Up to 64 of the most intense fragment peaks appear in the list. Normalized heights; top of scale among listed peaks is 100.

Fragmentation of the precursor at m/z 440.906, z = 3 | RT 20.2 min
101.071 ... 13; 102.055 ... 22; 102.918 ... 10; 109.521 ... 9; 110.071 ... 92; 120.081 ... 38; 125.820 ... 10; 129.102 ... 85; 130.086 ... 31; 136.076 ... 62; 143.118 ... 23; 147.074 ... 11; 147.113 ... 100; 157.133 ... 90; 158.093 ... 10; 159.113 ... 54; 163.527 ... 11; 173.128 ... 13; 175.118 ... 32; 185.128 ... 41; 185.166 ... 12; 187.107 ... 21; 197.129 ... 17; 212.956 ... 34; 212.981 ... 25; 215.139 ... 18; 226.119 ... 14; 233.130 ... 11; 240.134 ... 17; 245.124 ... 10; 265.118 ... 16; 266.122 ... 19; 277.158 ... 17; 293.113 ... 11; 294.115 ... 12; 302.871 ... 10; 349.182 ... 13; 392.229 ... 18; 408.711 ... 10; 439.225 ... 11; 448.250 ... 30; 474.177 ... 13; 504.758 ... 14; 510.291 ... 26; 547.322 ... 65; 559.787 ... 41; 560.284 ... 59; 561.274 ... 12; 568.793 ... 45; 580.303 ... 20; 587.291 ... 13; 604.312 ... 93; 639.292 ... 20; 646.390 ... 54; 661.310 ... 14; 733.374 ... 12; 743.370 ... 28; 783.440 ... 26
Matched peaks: immonium Q 101.071; immonium H 110.071; a2 157.133; y1-NH3 158.093; int(VS-CO) 159.113; y1 175.118; b2 185.128; int(VS) 187.107; y2-NH3 245.124; int(GAH) 266.122; y3 349.182; y7^2+ 392.229; y4 448.250; y10^2+ 504.758; y5 547.322; y11-H2O^2+ 559.787; y11-NH3^2+ 560.284; y11^2+ 568.793; y12^2+ 604.312; y6 646.390; y7 783.440
Putative peptide: LAQD(-18.01)GAHVVVSSR (prob. 85%) / something unlisted (prob. 15%)
Elemental formula: C56H93N19O18; Calculated mass: 1319.6946 Da; Share of listed intensity explained: 51%; Bond coverage: 9 of 12; Protein: Dehydrogenase/reductase SDR family member 4 (DHRS4, Q8SPU8); Protein's organism: Bos taurus; Neutral mass: 1319.696 Da; Residues whose order the peaks leave open: D4-A6

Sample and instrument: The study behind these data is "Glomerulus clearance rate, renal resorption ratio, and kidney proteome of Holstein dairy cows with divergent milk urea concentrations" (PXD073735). Species sampled: Bos taurus. Conditions of this sample: strain: German Holstein; material: kidney cortex and medulla; medium: total mixed ration, 15% crude protein. Peptides were generated by digestion with trypsin. The measurements were made on Q Exactive HF.